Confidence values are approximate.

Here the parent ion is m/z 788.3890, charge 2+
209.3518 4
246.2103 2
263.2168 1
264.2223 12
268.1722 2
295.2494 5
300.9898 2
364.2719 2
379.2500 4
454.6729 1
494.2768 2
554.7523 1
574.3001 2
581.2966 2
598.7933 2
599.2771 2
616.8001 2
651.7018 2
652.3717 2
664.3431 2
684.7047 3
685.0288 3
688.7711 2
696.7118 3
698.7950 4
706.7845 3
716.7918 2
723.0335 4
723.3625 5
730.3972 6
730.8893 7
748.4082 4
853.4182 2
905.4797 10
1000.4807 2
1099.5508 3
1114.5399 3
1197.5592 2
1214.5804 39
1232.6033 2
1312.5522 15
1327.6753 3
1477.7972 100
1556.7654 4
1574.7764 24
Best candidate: R[+6.0201]K[+4.0251]S[+79.9663]NFSNSADDIK[+4.0251]
Posterior probability: 99%
Lower-ranked matches: none close
Modifications: a heavy SILAC label on R1, a SILAC label on K2, phosphorylation on S3 and a SILAC label on K13; Monoisotopic mass: 1574.7637 Da; Error: -0.2 ppm; Explained intensity: 33%; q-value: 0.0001; Species: Homo sapiens; Stretches of unproven order: R1-K2, S6-A9, I12-K13
Explained peaks:
246.2103  y2-H2O
264.2223  y2
295.2494  b2
364.2719  b3-H3PO4
379.2500  y3
494.2768  y4
599.2771  b10²⁺
664.3431  b12-H3PO4²⁺
723.3625  b5
853.4182  y8
1000.4807  y9
1099.5508  b10-H3PO4
1114.5399  y10
1214.5804  b11-H3PO4
1312.5522  b11
1327.6753  b12-H3PO4

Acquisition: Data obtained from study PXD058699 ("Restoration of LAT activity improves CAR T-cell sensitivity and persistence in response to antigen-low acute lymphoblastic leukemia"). Species: Homo sapiens. Digestion was done with trypsin. The instrument was Q Exactive HF-X. Fragments with a clear isotope pattern were recalculated as singly charged ions.